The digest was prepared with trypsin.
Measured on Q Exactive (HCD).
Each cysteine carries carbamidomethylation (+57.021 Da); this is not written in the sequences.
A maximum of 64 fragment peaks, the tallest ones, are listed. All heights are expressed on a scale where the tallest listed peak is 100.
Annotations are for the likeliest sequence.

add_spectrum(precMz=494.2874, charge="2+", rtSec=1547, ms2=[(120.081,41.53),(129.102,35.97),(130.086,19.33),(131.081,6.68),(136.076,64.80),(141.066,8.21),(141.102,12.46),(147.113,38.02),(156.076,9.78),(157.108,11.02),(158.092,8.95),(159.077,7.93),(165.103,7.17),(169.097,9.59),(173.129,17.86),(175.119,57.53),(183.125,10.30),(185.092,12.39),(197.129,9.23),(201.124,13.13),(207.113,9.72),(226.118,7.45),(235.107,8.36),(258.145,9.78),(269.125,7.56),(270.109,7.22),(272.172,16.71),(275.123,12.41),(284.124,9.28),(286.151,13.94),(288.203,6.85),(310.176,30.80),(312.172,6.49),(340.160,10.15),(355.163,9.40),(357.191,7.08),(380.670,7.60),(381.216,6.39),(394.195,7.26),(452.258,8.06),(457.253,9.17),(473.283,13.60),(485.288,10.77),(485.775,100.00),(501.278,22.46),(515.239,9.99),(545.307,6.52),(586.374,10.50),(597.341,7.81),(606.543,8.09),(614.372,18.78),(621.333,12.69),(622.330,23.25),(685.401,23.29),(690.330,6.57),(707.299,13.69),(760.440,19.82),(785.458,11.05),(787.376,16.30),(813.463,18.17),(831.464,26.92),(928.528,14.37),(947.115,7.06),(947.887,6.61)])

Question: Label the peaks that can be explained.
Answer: 157.108 = y1-H2O, 158.092 = y1-NH3, 175.119 = y1, 286.151 = y2-NH3, 357.191 = y3-NH3, 473.283 = a5, 485.288 = precursor-H2O^2, 485.775 = precursor-NH3^2, 501.278 = b5, 586.374 = y5, 597.341 = b6-NH3, 614.372 = b6, 685.401 = b7, 760.440 = y7, 813.463 = b8, 831.464 = y8

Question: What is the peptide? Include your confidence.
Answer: RASSVLAQR (very high, 99%)

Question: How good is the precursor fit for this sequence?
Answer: Error in ppm: -1.9 (calculated m/z 494.2883).